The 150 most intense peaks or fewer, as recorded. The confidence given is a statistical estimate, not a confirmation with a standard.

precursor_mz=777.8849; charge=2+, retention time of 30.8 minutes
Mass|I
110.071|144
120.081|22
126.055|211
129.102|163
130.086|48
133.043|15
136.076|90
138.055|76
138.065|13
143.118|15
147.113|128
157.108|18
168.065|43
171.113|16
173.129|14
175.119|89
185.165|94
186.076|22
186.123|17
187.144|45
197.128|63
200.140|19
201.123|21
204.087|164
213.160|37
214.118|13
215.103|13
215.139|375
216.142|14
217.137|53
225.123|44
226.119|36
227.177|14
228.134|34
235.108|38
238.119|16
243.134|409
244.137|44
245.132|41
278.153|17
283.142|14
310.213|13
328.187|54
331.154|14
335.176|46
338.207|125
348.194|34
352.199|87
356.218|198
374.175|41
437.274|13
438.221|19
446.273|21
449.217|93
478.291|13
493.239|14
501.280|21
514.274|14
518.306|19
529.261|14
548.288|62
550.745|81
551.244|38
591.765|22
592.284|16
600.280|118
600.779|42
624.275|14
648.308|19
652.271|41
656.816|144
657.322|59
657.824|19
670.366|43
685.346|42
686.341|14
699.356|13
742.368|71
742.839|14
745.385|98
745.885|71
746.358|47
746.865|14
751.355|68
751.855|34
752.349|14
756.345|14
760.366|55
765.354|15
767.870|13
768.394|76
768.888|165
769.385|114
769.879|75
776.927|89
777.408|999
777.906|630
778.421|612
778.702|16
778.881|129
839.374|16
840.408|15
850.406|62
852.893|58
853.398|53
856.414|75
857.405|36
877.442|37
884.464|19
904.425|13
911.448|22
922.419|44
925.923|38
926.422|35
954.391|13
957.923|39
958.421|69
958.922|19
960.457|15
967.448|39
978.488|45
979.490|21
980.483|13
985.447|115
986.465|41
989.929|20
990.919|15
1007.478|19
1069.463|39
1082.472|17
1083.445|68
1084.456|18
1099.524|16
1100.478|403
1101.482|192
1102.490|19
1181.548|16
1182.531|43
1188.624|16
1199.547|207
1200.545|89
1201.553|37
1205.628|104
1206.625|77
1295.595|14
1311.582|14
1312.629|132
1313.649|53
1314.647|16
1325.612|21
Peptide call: EILVDENGHVNGMK (confidence 99%)
Modifications: none; Elemental formula: C65H107N19O23S; Explained intensity: 42%; Cleavages seen: 12 of 13; Observed mass: 1553.755 Da; Order not fixed by the main ion series: E1-I2
Identified fragments: 110.071 (imm. H); 129.102 (y1-H2O); 130.086 (y1-NH3); 147.113 (y1); 185.165 (int(LV-CO)); 186.123 (int(VN-CO)); 213.160 (int(LV)); 214.118 (int(VN)); 215.103 (int(VD)); 215.139 (a2); 216.142 (a2 iso1); 225.123 (b2-H2O); 227.177 (int(IL)); 243.134 (b2); 244.137 (b2 iso1); 278.153 (y2); 328.187 (int(LVD)); 335.176 (y3); 338.207 (b3-H2O); 356.218 (b3); 437.274 (b4-H2O); 449.217 (y4); 548.288 (y5); 550.745 (y10^2+); 551.244 (y10^2+ iso1); 591.765 (y11-NH3^2+); 600.280 (y11^2+); 600.779 (y11^2+ iso1); 648.308 (y12-NH3^2+); 656.816 (y12^2+); 657.322 (y12^2+ iso1); 657.824 (y12^2+ iso2); 685.346 (y6); 699.356 (b6); 742.368 (y7); 839.374 (y8-NH3); 856.414 (y8); 967.448 (y9-H2O); 979.490 (a9); 985.447 (y9); 1007.478 (b9); 1082.472 (y10-H2O); 1083.445 (y10-NH3); 1084.456 (y10-NH3 iso1); 1100.478 (y10); 1101.482 (y10 iso1); 1102.490 (y10 iso2); 1181.548 (y11-H2O); 1182.531 (y11-NH3); 1199.547 (y11); 1200.545 (y11 iso1); 1201.553 (y11 iso2); 1295.595 (y12-NH3); 1312.629 (y12)

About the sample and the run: Digestion of the proteins employed trypsin.